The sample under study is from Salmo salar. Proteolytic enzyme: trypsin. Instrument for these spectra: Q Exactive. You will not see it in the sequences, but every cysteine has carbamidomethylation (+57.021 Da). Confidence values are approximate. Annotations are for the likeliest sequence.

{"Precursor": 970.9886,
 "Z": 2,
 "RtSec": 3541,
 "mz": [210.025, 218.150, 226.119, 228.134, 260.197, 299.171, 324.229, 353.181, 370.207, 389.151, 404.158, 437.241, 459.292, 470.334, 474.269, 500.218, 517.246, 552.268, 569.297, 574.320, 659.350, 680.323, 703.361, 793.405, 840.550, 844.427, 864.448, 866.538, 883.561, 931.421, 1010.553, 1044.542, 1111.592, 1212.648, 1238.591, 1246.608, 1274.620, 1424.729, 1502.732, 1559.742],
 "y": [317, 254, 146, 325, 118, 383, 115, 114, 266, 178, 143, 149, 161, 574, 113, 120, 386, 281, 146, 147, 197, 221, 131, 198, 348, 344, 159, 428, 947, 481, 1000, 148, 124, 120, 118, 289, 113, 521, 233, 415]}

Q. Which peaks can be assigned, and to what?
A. 218.150 = y2 +AK, 459.292 = y4 +QI, 574.320 = y5 +D, 703.361 = y6 +E, 1010.553 = y9 +PPI, 1111.592 = y10 +T, 1212.648 = y11 +T, 1424.729 = y13 +PD, 517.246 = b4, 931.421 = b8, 226.119 = b2-H2O, 500.218 = b4-NH3, 389.151 = int DLC, 437.241 = int PPIE, 552.268 = int PPIED, 680.323 = int PPIEDQ

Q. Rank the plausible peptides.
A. KDLCPDTTPPIEDQIAK
Reliability: 0.99